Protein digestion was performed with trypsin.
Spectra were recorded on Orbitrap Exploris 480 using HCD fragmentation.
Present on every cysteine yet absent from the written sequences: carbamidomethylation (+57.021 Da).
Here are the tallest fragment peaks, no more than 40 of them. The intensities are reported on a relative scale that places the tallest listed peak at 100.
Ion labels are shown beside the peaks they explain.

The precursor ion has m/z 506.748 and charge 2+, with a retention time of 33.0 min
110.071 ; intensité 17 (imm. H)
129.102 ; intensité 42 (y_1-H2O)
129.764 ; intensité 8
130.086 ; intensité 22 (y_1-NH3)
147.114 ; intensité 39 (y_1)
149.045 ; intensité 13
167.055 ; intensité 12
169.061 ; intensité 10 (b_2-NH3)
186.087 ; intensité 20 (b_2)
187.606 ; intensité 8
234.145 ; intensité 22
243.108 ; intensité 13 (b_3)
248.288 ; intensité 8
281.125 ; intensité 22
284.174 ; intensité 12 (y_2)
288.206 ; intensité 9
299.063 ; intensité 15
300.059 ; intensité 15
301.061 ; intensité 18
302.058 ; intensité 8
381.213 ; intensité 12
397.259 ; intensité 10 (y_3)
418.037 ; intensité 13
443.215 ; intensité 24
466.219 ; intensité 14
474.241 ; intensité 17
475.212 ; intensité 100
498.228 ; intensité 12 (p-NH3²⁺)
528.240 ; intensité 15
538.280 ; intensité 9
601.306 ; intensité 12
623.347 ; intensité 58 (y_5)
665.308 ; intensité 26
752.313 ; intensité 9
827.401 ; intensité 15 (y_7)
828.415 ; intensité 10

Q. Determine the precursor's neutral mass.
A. M = (m/z − 1.00728) × 2 = 1011.481 Da.

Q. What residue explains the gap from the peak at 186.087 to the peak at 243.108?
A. The gap amounts to 57.021; the matching residue is glycine (G) at residue mass 57.021.

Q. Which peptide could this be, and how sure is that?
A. ANGM(ox)PELHK
P(correct): 0.99
Other contenders: none

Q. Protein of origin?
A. Phosphogluconate dehydratase (edd, P0ADF7, Escherichia coli), residues 481 to 489; the same sequence is also encoded elsewhere (other genes: 2).